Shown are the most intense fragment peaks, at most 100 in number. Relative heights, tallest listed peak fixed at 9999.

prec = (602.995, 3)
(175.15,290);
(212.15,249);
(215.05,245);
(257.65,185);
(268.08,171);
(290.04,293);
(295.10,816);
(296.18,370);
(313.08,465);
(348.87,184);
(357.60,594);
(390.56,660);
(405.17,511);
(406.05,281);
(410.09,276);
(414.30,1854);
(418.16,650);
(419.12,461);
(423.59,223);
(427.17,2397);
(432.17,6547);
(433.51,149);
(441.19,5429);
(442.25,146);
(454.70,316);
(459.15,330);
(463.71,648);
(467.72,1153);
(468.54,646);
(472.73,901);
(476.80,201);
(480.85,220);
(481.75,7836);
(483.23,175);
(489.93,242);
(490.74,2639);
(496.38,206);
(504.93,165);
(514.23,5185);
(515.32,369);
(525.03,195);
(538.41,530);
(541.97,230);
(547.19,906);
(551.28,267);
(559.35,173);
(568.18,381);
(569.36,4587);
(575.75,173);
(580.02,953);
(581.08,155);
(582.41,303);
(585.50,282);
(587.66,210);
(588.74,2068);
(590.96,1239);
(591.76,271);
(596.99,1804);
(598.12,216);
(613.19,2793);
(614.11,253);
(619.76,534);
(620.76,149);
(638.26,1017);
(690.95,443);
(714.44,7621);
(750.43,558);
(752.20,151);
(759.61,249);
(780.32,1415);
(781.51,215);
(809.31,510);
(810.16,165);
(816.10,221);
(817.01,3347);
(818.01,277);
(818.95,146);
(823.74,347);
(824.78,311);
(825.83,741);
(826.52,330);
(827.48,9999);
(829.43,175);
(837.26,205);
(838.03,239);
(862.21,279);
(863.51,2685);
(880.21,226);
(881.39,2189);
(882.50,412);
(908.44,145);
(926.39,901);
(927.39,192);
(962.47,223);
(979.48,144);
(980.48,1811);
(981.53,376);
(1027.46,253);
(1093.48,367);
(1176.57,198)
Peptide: [iTRAQ8plex]-TYPNTVLTVSHDR (very strong, 99%)
Modified residues: an iTRAQ 8-plex tag on the N-terminus
Chemical formula: C72[13C]7H127N22[15N]O25
Cleavages seen: 10 of 12
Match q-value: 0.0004
Order not fixed by the main ion series: T1-Y2, P3-N4
Ions assigned:
mz,ion
175.15,y1
290.04,y2
357.60,y6^2
414.30,y7^2
427.17,y3
441.19,b5^2
463.71,y8^2
481.75,b6-H2O^2
490.74,b6^2
514.23,y4
515.32,y4 13C
547.19,b7^2
551.28,b2-H2O
569.36,b2
588.74,b8-H2O^2
596.99,p-H2O^3
613.19,y5
614.11,y5 13C
619.76,y11^2
638.26,a3 or b9-H2O^2
690.95,b10^2
714.44,y6
759.61,b11^2
780.32,b4
781.51,b4 13C
817.01,b12^2
827.48,y7
863.51,b5-H2O
881.39,b5
882.50,b5 13C
926.39,y8
927.39,y8 13C
980.48,b6
981.53,b6 13C
1027.46,y9
1093.48,b7

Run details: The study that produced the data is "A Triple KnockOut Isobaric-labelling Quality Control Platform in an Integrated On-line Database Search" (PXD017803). Derived from Saccharomyces cerevisiae. Digestion was done with trypsin. Fragmentation = CID. Fragment tolerance: 0.5 m/z.